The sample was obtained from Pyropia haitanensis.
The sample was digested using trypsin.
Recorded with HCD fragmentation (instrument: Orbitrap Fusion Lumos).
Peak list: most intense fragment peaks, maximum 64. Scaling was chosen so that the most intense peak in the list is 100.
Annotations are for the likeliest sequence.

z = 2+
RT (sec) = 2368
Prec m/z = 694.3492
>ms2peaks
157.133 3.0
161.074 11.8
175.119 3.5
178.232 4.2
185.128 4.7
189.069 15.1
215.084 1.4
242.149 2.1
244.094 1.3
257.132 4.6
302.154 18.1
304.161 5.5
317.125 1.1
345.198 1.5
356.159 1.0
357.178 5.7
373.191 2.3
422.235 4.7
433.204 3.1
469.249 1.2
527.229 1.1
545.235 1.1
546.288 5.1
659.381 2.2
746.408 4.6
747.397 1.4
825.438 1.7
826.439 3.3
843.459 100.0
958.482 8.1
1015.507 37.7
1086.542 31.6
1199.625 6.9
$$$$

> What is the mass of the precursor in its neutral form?
1386.684 Da, from (m/z − 1.00728) × 2.

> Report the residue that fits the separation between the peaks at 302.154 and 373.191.
Observed 71.037, residue mass 71.037, matched to alanine (A).

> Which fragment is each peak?
175.119 (y1+ +R); 304.161 (y2+ +E); 433.204 (y3+ +E); 546.288 (y4+ +L); 746.408 (y6+ +SI); 843.459 (y7+ +P); 422.235 (y7++); 958.482 (y8+ +D); 1015.507 (y9+ +G); 1086.542 (y10+ +A); 1199.625 (y11+ +L); 189.069 (b2+ +GM); 302.154 (b3+ +L); 373.191 (b4+ +A); 545.235 (b6+ +GD); 825.438 (y7-H2O+); 527.229 (b6-H2O+); 161.074 (a2+); 345.198 (a4+); 157.133 (internal LA-CO); 185.128 (internal LA); 242.149 (internal LAG); 244.094 (internal AGD); 357.178 (internal LAGD)

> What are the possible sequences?
GMLAGDPSILEER
Confidence: 99%